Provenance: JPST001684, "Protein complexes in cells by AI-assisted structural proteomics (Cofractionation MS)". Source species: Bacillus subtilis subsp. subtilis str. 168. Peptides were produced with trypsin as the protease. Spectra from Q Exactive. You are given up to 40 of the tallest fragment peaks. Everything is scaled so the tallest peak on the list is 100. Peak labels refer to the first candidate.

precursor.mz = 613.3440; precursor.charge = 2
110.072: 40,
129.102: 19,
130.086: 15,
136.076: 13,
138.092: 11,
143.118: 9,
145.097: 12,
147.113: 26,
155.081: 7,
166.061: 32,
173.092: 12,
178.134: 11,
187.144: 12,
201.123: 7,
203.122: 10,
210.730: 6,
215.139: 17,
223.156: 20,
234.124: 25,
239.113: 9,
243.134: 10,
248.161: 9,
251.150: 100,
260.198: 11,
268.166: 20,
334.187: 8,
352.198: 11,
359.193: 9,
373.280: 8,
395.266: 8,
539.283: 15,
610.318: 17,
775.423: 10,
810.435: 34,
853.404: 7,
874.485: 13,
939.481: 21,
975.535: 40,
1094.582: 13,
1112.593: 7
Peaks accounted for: imm(H) at 110.072; y1-18 at 129.102; y1-17 at 130.086; y1 at 147.113; TV internal at 201.123; a2 at 223.156; HT internal at 239.113; b2 at 251.150; y2 at 260.198; b3-18 at 334.187; b3 at 352.198; TVSA internal at 359.193; y3 at 373.280; y7 at 775.423; b8 at 853.404; y8 at 874.485; y9 at 975.535; y10-18 at 1094.582; y10 at 1112.593
ID: LHTVSAEDLLK [99%]
PTMs: none | Theoretical neutral mass: 1224.6714 Da | Bonds covered: 7 of 10 | From protein: Para-nitrobenzyl esterase (pnbA, P37967) | Position in protein: 247-257 | Organism: Bacillus subtilis | Neutral mass: 1224.673 Da | Residues whose order the peaks leave open: S5-D8